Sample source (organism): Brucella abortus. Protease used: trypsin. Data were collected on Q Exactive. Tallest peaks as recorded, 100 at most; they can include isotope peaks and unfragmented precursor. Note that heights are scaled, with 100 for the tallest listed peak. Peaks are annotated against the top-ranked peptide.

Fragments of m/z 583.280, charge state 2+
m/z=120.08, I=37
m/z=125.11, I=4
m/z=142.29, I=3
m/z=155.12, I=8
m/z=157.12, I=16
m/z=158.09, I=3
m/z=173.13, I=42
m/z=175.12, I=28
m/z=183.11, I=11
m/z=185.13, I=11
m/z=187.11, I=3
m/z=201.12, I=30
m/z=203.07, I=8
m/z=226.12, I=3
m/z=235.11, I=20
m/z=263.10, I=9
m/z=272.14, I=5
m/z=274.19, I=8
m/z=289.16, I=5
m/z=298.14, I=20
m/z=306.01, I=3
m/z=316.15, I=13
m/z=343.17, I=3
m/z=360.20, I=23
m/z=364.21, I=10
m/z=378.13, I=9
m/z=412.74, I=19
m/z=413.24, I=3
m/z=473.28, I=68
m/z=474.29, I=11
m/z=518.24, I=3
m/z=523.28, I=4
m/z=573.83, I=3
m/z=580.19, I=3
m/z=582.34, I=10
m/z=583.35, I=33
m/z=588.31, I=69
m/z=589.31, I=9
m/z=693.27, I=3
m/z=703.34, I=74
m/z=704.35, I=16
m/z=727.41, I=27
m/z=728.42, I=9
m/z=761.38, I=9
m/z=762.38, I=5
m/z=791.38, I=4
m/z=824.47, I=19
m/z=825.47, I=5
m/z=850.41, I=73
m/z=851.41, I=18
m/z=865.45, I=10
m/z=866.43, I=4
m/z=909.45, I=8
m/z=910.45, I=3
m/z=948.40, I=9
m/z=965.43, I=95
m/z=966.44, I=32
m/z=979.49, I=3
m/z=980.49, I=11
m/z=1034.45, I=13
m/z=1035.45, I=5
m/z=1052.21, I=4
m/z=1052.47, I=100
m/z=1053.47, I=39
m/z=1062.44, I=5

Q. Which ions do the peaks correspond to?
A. 175.12 y(1) | 289.16 y(2) | 360.20 y(3) | 473.28 y(4) | 588.31 y(5) | 703.34 y(6) | 850.41 y(7) | 965.43 y(8) | 1052.47 y(9) | 201.12 b(2) | 316.15 b(3) | 693.27 b(6) | 158.09 y(1)-NH3 | 272.14 y(2)-NH3 | 343.17 y(3)-NH3 | 948.40 y(8)-NH3 | 1034.45 y(9)-H2O | 183.11 b(2)-H2O | 298.14 b(3)-H2O | 173.13 a(2) | 185.13 int(LA) | 203.07 int(SD) | 235.11 int(DF-CO) | 263.10 int(DF) | 378.13 int(DFD) | 120.08 imm. F | 474.29 y(4)+i | 704.35 y(6)+i | 851.41 y(7)+i | 1035.45 y(9)-H2O+i | 1053.47 y(9)+i

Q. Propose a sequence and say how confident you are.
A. LSDFDDLANR
Confidence in the match: firm

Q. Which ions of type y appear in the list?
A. y1, y2, y3, y4, y5, y6, y7, y8 and y9.

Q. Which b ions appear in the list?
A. b2, b3 and b6.

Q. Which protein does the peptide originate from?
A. phosphoenolpyruvate--protein phosphotransferase (ptsP, Q57B21), residues 304 to 313.

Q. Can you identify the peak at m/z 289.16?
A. That peak, m/z 289.16, is y(2): the last 2 residues (NR), charge 1+.